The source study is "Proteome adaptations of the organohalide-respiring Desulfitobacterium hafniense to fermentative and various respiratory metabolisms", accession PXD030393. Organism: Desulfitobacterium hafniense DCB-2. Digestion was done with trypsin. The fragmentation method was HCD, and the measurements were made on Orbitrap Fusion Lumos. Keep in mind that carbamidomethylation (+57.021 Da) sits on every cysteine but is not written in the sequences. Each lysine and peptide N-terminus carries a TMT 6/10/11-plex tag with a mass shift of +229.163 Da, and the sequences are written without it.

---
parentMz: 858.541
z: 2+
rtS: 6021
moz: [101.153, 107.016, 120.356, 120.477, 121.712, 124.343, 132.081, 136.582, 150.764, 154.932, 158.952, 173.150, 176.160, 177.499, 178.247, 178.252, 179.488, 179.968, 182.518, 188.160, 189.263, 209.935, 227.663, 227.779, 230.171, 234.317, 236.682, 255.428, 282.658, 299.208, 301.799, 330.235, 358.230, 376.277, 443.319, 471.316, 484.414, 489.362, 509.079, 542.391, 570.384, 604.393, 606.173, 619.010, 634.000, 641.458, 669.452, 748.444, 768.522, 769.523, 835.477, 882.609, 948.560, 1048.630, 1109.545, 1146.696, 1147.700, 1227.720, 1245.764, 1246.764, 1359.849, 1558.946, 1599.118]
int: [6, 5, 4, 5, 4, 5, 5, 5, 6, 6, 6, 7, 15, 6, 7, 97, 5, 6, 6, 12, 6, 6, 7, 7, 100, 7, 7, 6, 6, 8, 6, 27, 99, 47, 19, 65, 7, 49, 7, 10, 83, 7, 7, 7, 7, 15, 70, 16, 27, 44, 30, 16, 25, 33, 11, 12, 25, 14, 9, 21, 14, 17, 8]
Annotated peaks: y1 (376.277), y2 (489.362), y3 (604.393), y5 (748.444), y6 (835.477), y7 (948.560), y9 (1146.696), y10 (1245.764), b1 (358.230), b2 (471.316), b3 (570.384), b4 (669.452), b5 (768.522), b10 (1227.720), a1 (330.235), a2 (443.319), a3 (542.391), a4 (641.458), cleaved tag (230.171)
Match: QIVVVLSGSDIK - 0.99
Mods: only the fixed ones
Chemical formula: C72[13C]8H140N16[15N]2O22
Backbone bonds with an ion: 10 of 11
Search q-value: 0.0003
Protein match: Extracellular solute-binding protein family 3 (Dhaf_4550, B8FWQ3)
Protein's organism: Desulfitobacterium hafniense